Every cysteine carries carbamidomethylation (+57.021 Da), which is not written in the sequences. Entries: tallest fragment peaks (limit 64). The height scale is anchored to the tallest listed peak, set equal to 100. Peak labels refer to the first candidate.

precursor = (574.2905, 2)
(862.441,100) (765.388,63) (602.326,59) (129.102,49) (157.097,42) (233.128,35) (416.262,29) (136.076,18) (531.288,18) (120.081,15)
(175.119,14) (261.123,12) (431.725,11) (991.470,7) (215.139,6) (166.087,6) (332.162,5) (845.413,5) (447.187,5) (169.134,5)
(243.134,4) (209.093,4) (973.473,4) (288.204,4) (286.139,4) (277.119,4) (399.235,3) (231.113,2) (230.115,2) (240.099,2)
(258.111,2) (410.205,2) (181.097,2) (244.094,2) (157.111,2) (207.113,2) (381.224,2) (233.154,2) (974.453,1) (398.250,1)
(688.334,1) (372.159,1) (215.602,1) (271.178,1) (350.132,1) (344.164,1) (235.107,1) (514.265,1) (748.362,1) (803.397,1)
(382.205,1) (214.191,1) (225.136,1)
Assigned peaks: 175.119 (y1 +R), 288.204 (y2 +L), 416.262 (y3 +Q), 531.288 (y4 +D), 602.326 (y5 +A), 765.388 (y6 +Y), 862.441 (y7 +P), 431.725 (y7++), 157.097 (b1 +(+43.01)-L), 286.139 (b2 +E), 271.178 (y2-NH3), 398.250 (y3-H2O), 399.235 (y3-NH3), 514.265 (y4-NH3), 748.362 (y6-NH3), 845.413 (y7-NH3), 974.453 (y8-NH3), 129.102 (a1), 207.113 (int(YA-CO)), 233.128 (int(PY-CO)), 235.107 (int(YA)), 244.094 (int(DQ)), 261.123 (int(PY)), 332.162 (int(PYA)), 350.132 (int(YAD)), 447.187 (int(PYAD)), 688.334 (int(PYADQL)), 136.076 (immonium Y)
Top candidate: (+43.01)-LEPYADQLR
Probability: 90%
Mods: carbamylation on the N-terminus
Elemental formula: C50H78N14O17
Monoisotopic mass: 1146.5669 Da
Cleavages seen: 8 of 8
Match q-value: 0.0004
Source protein: Apolipoprotein A-IV (APOA4, P06727)
Residues: 135-143
Taxon: Homo sapiens
Neutral mass: 1146.566 Da

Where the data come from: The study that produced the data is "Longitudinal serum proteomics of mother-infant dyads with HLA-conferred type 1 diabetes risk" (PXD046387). Sample from Homo sapiens. Proteins were digested with trypsin. Which instrument and fragmentation? Q Exactive HF and HCD.